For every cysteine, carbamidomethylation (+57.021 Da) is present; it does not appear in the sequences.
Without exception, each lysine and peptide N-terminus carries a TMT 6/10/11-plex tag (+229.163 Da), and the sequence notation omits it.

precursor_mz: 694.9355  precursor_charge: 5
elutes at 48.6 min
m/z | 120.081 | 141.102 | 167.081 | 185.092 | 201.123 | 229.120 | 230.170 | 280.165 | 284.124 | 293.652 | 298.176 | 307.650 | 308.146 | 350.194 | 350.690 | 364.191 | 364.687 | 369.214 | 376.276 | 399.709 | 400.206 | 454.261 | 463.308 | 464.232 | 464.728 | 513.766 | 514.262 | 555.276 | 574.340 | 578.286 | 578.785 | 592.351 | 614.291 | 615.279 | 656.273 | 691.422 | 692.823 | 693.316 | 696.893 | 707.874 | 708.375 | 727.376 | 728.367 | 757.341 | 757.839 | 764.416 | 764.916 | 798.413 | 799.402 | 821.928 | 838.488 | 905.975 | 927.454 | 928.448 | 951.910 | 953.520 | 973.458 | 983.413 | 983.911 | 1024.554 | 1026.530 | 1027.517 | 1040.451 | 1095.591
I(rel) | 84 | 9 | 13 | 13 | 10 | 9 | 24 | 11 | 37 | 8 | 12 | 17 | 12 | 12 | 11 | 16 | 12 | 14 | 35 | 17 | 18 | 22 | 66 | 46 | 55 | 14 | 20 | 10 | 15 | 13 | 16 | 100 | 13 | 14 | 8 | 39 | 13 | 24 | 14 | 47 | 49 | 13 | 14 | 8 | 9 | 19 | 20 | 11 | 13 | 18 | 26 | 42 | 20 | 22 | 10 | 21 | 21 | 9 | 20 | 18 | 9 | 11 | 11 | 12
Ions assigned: 592.351 is y3 | 120.081 is Imm-F | 463.308 is y2 | 464.232 is b6++ | 905.975 is y15++ | 691.422 is y4 | 376.276 is y1 | 838.488 is y5 | 230.170 is tag ion | 454.261 is b2 | 953.520 is y6 | 927.454 is b6 | 983.911 is b15++ isotope | 1024.554 is y7 | 821.928 is y13++ | 399.709 is b5++ | 307.650 is b3++ | 578.785 is b8++ isotope | 364.191 is b4++ | 574.340 is y3-H2O | 513.766 is b7++ | 369.214 is int PSLA | 614.291 is b3 | 167.081 is int PS-H2O | 578.286 is b8++ | 727.376 is b4 | 692.823 is b10++ | 185.092 is int PS | 1095.591 is y8 | 298.176 is int LPS | 280.165 is int LPS-H2O | 798.413 is b5 | 201.123 is int SL | 555.276 is int PSLAAD | 1026.530 is b7 | 757.839 is b11++ isotope | 229.120 is int EV | 983.413 is b15++ | 757.341 is b11++
Candidate: SHCIAEVENDEM(ox)PADLPSLAADFVESK and a sodium ion in place of a proton (+21.982 Da), position not fixed by the fragments
Confidence: 85%
Protein: Albumin (ALB, P02768) | Residues: 311-337 | Taxon: Homo sapiens | Neutral mass: 3469.641 Da

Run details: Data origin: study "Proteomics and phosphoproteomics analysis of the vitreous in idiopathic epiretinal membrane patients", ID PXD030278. Species of origin: Homo sapiens. Sample conditions: material: vitreous humor. The protease here was trypsin. Instrument used: Orbitrap Exploris 480. Fragmentation used: HCD.